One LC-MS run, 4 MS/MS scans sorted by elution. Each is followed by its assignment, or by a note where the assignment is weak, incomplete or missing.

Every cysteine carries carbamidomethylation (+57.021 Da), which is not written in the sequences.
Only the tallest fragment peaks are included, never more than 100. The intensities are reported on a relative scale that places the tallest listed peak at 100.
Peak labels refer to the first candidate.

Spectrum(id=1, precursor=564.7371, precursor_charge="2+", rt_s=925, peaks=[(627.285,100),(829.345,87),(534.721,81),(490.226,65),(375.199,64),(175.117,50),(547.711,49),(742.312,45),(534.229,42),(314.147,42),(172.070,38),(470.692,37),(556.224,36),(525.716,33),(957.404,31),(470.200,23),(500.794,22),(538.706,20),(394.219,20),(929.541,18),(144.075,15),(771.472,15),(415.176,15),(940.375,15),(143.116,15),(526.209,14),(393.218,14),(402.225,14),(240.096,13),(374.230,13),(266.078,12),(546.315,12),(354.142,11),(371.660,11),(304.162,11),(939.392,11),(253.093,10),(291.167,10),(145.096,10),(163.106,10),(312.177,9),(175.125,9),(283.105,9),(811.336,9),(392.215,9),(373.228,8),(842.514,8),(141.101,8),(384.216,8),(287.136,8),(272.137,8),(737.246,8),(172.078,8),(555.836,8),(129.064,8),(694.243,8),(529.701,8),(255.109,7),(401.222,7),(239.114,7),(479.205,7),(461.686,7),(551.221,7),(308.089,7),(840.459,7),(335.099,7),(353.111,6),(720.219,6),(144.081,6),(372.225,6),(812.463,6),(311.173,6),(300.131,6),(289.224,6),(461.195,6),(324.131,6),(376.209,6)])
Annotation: 175.12 = y1 +R, 304.16 = y2 +E, 375.20 = y3 +A, 490.23 = y4 +D, 627.29 = y5 +H, 314.15 = y5^2, 742.31 = y6 +D, 371.66 = y6^2, 829.35 = y7 +S, 415.18 = y7^2, 957.40 = y8 +Q, 479.21 = y8^2, 172.07 = b1 +[Carbamyl]-Q, 300.13 = b2 +Q, 287.14 = y2-17, 811.34 = y7-18, 939.39 = y8-18, 940.38 = y8-17, 470.20 = y8-18^2, 470.69 = y8-17^2, 283.11 = b2-17, 737.25 = b6-17, 144.08 = a1, 272.14 = a2, 556.22 = prec-17^2, 253.09 = internal DH, 324.13 = internal HDA
Putative IDs:
  [Carbamyl]-QQSDHDAER | very strong, 99%
Monoisotopic mass: 1127.4592 Da

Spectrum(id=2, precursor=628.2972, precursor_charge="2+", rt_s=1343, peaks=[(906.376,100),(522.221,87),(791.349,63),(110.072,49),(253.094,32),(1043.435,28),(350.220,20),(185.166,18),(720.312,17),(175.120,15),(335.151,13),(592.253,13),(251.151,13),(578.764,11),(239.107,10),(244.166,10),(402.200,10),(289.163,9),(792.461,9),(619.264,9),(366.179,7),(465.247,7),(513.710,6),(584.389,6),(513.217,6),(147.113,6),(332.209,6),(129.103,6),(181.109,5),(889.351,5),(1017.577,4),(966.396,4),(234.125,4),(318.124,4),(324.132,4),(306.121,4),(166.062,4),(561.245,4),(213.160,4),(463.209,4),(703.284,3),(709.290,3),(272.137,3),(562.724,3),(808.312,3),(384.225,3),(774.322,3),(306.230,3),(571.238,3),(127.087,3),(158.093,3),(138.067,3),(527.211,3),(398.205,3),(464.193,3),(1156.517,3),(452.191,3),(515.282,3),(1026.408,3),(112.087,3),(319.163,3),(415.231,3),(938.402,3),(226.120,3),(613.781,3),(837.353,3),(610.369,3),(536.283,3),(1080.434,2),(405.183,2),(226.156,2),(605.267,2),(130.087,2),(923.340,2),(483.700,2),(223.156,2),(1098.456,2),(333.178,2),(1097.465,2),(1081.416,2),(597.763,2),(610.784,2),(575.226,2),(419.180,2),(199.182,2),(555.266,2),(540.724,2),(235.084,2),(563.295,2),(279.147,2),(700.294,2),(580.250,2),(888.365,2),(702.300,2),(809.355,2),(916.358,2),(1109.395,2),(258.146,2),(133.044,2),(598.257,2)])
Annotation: 175.12 = y1 +R, 335.15 = y2 +C, 464.19 = y3 +Q[Deamidated], 592.25 = y4 +Q, 720.31 = y5 +Q, 791.35 = y6 +A, 906.38 = y7 +D, 1043.44 = y8 +H, 522.22 = y8^2, 1156.52 = y9 +L, 578.76 = y9^2, 213.16 = b2 +VL, 350.22 = b3 +H, 465.25 = b4 +D, 536.28 = b5 +A, 158.09 = y1-17, 318.12 = y2-17, 575.23 = y4-17, 703.28 = y5-17, 774.32 = y6-17, 888.37 = y7-18, 889.35 = y7-17, 1026.41 = y8-17, 513.22 = y8-18^2, 513.71 = y8-17^2, 332.21 = b3-18, 185.17 = a2, 223.16 = internal LH-28, 251.15 = internal LH, 253.09 = internal HD, 324.13 = internal HDA, 366.18 = internal LHD, 452.19 = internal HDAQ, 110.07 = imm H, 112.09 = imm R-17, 133.04 = imm C(cam)
Putative IDs:
  VLHDAQQQ[Deamidated]CR | moderate, 80%
  VLHDAQQ[Deamidated]QCR | very weak, 20%
Same sequence; the site is what is uncertain.

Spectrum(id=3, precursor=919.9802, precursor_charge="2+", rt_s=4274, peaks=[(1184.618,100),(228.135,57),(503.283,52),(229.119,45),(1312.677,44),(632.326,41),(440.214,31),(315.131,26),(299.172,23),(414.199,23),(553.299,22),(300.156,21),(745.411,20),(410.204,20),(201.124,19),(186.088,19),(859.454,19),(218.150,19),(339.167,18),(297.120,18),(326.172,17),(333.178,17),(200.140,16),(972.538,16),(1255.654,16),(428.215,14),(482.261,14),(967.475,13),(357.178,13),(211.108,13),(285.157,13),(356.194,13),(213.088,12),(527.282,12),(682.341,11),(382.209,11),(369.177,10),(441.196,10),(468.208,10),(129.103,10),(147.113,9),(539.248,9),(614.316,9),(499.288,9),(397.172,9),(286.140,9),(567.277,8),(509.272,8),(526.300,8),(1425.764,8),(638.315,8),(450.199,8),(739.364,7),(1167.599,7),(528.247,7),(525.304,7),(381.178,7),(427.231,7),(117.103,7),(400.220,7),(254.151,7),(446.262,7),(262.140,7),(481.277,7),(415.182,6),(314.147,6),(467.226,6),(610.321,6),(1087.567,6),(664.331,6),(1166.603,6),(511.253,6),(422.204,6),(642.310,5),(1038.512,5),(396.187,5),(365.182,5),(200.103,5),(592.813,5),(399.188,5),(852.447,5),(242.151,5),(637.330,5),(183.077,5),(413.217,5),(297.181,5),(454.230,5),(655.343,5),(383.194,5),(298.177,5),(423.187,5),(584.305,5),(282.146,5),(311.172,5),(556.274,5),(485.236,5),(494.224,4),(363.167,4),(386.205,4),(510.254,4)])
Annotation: 147.11 = y1 +K, 218.15 = y2 +A, 333.18 = y3 +D, 446.26 = y4 +L, 503.28 = y5 +G, 632.33 = y6 +E, 745.41 = y7 +I, 859.45 = y8 +N, 972.54 = y9 +I, 1087.57 = y10 +D, 1184.62 = y11 +P, 592.81 = y11^2, 1255.65 = y12 +A, 1312.68 = y13 +G, 1425.76 = y14 +L, 228.14 = b2 +VQ, 299.17 = b3 +A, 414.20 = b4 +N[Deamidated], 527.28 = b5 +L, 584.31 = b6 +G, 655.34 = b7 +A, 129.10 = y1-18, 201.12 = y2-17, 614.32 = y6-18, 1166.60 = y11-18, 1167.60 = y11-17, 211.11 = b2-17, 282.15 = b3-17, 396.19 = b4-18, 397.17 = b4-17, 509.27 = b5-18, 510.25 = b5-17, 567.28 = b6-17, 637.33 = b7-18, 638.32 = b7-17, 200.14 = a2, 386.21 = a4, 499.29 = a5, 200.10 = internal QA, 213.09 = internal PD, 229.12 = internal N[Deamidated]L, 242.15 = internal LGA, 286.14 = internal N[Deamidated]LG, 300.16 = internal AN[Deamidated]L, 315.13 = internal QAN[Deamidated], 326.17 = internal PDI, 339.17 = internal NIE-18, 357.18 = internal NIE, 415.18 = internal EGLD, 428.22 = internal QAN[Deamidated]L, 440.21 = internal PDIN, 553.30 = internal PDINI, 682.34 = internal PDINIE
Putative IDs:
  VQAN[Deamidated]LGAPDINIEGLDAK | weak, 50%
  VQ[Deamidated]ANLGAPDINIEGLDAK | weak, 45%
Same sequence; the site is what is uncertain.

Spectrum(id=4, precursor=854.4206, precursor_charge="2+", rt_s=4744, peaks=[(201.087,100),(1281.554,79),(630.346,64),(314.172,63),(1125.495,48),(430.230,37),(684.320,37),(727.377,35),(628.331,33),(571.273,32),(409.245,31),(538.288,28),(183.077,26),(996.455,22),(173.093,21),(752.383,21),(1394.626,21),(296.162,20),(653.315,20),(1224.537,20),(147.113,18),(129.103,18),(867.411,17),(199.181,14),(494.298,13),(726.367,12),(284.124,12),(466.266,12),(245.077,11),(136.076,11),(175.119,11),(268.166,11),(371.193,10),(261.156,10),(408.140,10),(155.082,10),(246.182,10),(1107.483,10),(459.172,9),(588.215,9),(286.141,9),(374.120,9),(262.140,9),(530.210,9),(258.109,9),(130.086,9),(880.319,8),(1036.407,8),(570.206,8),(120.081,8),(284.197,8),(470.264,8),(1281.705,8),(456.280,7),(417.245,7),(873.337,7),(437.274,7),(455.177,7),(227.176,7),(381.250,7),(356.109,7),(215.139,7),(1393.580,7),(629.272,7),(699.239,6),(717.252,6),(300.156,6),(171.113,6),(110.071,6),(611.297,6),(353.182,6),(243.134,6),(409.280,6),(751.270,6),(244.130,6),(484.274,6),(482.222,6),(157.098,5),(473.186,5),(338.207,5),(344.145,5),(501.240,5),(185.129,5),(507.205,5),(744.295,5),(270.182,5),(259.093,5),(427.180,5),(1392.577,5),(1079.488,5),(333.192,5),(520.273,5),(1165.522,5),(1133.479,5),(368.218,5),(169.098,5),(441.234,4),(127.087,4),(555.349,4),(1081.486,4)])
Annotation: 147.11 = y1 +K, 246.18 = y2 +V, 409.25 = y3 +Y, 538.29 = y4 +E, 653.32 = y5 +D, 752.38 = y6 +V, 867.41 = y7 +D, 996.46 = y8 +E, 1125.50 = y9 +Q[Deamidated], 201.09 = b2 +EA, 314.17 = b3 +L, 484.27 = b5 +LG, 129.10 = y1-18, 130.09 = y1-17, 520.27 = y4-18, 1107.48 = y9-18, 183.08 = b2-18, 296.16 = b3-18, 466.27 = b5-18, 173.09 = a2, 456.28 = a5, 270.18 = internal LGV, 284.20 = internal LLG, 286.14 = internal GVQ[Deamidated], 344.15 = internal EDV, 356.11 = internal Q[Deamidated]ED-18, 374.12 = internal Q[Deamidated]ED, 408.14 = internal DEY, 459.17 = internal EDVD, 473.19 = internal VQ[Deamidated]ED, 136.08 = imm Y
Putative IDs:
  EALLGVQ[Deamidated]EDVDEYVK | very strong, 98%
Monoisotopic mass: 1706.8251 Da

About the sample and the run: The origin of the sample is Homo sapiens. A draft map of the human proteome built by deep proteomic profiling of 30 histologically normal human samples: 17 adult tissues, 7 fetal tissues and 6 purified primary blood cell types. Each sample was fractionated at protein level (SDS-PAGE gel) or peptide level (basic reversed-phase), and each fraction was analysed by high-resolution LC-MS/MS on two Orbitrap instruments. Sample details: clinical group: histologically normal; time: fetal; material: placenta; extract: basic reversed-phase peptide fractionation; method: basic reversed-phase fractionation, LTQ Orbitrap Elite; fraction: 09. Proteolysis was carried out with trypsin. For these spectra the fragmentation method was HCD.